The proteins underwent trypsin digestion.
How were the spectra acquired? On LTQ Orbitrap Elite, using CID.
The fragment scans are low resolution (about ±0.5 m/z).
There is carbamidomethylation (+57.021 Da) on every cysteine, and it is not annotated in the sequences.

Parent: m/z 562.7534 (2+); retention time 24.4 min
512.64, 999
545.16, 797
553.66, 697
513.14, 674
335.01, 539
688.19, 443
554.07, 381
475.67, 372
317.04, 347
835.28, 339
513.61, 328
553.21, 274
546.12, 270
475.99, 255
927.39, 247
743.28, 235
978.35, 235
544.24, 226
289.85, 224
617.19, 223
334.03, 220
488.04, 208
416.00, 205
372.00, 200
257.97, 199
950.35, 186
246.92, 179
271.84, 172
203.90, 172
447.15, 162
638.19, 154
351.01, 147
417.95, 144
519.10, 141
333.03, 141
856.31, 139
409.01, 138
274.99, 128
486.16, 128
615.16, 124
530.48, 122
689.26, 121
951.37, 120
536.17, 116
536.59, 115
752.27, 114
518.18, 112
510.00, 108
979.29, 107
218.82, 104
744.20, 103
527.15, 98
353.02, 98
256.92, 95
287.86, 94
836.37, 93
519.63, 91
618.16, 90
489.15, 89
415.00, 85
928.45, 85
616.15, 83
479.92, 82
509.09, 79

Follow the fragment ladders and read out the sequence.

Given a precursor m/z of 562.7534 and a charge of 2+, the neutral mass equals 1123.492 Da.

From the C-terminus, the y series, with water plus one proton (19.018) as its origin:
y 351.01: +331.99 = an unresolved gap
y 488.04: +137.03 = H
y 617.19: +129.15 = E
y 688.19: +71.00 = A
y 835.28: +147.09 = F
y 950.35: +115.07 = D
Step from the last y ion to MH+: 174.15 = perhaps S + S

b series (read from the N-terminus; start 1.007, a proton):
b 289.85: +288.84 = maybe C(+57.02) + E; order not shown
b 978.35: +688.50 = an unresolved gap
Between the last b ion and the whole peptide (MH+ - H2O): 128.14 = K/Q

From b 978.35, y 351.01 and the neutral mass: 203.85 = maybe F + G, or G + M(+15.99); order not shown

So far the sequence reads {174.15}DFAEH{203.85}(K/Q), with masses in place of the unread parts.

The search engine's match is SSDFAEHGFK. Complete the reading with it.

174.15 = SS (calculated 174.064)
203.85 = GF (calculated 204.090)
Its calculated mass is 1123.493 Da, and the precursor gives 1123.492.

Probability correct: 0.99
Peak assignments: b3-H2O 271.84, b3 289.85, y3-H2O 333.03, y3-NH3 334.03, y3 351.01, a4 409.01, y8++ 475.67, y4 488.04, y4 isotope 489.15, y9++ 519.10, p-H2O++ 553.66, y5 617.19, y5 isotope 618.16, y6 688.19, y6 isotope 689.26, y7 835.28, y7 isotope 836.37, y8 950.35, y8 isotope 951.37, b9 978.35, b9 isotope 979.29